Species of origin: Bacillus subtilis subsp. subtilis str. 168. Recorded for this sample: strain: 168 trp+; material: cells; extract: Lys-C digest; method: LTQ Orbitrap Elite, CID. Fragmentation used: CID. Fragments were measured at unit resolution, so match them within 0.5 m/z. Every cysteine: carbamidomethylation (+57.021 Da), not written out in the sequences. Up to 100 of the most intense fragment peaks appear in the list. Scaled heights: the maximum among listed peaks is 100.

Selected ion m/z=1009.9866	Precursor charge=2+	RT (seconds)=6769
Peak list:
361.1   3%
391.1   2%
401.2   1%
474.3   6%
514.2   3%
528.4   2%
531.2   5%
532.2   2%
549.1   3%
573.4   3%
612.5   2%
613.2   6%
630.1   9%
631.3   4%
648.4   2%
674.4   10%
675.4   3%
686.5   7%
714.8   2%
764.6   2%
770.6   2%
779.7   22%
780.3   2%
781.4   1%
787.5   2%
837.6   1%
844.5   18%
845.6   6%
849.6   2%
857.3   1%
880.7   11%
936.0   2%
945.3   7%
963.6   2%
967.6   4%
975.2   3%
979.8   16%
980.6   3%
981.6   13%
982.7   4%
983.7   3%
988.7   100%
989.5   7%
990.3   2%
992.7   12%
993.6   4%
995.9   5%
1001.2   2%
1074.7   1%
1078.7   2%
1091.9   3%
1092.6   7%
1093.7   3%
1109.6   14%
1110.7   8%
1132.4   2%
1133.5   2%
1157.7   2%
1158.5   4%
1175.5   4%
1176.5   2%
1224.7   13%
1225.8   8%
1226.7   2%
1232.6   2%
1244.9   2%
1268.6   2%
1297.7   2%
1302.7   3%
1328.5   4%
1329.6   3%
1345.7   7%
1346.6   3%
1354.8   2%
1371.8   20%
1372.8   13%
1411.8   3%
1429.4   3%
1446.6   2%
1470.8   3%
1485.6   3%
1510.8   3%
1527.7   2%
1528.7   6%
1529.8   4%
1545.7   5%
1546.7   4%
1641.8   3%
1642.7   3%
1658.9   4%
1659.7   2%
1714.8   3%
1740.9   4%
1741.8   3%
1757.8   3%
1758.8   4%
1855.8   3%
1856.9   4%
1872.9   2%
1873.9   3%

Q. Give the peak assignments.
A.
361.1	y3
474.3	y4
573.4	y5
674.4	y6
787.5	y7
844.5	y8
981.6	y9
1109.6	y10
1224.7	y11
1371.8	y12
686.5	y12^2
1470.8	y13
779.7	y14^2
880.7	y16^2
549.1	b5
1175.5	b10
1232.6	b11
1345.7	b12
1446.6	b13
1545.7	b14
1658.9	b15
1757.8	b16
1872.9	b17
963.6	y9-H2O
1092.6	y10-NH3
531.2	b5-H2O
630.1	b6-H2O
1158.5	b10-NH3
1328.5	b12-NH3
1527.7	b14-H2O
1528.7	b14-NH3
1641.8	b15-NH3
1740.9	b16-NH3
1855.8	b17-NH3
631.3	b6-H2O 13C
675.4	y6 13C
845.6	y8 13C
982.7	y9 13C
1093.7	y10-NH3 13C
1110.7	y10 13C
1176.5	b10 13C
1225.8	y11 13C
1329.6	b12-NH3 13C
1346.6	b12 13C
1372.8	y12 13C
1529.8	b14-NH3 13C
1546.7	b14 13C
1642.7	b15-NH3 13C
1659.7	b15 13C
1758.8	b16 13C
1856.9	b17-NH3 13C
1873.9	b17 13C

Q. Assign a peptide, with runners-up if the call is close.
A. [Carbamyl]-SESDSVFDQHGITVLVDK
ID confidence: fairly confident
Competing matches: -

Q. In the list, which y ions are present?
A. y3, y4, y5, y6, y7, y8, y9, y10, y11, y12, y13, y14 and y16.

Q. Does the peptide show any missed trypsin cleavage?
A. None were missed.

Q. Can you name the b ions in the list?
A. b5, b10, b11, b12, b13, b14, b15, b16 and b17.